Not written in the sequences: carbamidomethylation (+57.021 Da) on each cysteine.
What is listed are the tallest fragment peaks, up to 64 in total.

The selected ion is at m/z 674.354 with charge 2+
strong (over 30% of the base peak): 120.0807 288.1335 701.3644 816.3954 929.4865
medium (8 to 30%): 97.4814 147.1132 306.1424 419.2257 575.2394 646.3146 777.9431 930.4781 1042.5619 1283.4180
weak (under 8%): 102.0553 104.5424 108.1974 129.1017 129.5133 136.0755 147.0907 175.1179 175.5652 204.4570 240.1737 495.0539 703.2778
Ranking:
#1 GTFLIDGNQNLR [strong]
Modified residues: none
Molecular formula: C58H94N18O19
Monoisotopic mass: 1346.6943 Da
Intensity explained: 67%
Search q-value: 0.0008
Measured neutral mass: 1346.693 Da
Order not shown by the fragments: G1-F3, G7-L11
Fragment matches: [(120.0807, "Imm-F"), (175.1179, "y1"), (288.1335, "b3-18"), (306.1424, "b3"), (419.2257, "b4"), (701.3644, "y6"), (816.3954, "y7"), (929.4865, "y8"), (1042.5619, "y9")]

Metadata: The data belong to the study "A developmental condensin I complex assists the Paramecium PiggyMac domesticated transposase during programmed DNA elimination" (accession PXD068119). The biological material was derived from Paramecium tetraurelia. Protease for the digest: trypsin. The data come from timsTOF Pro 2.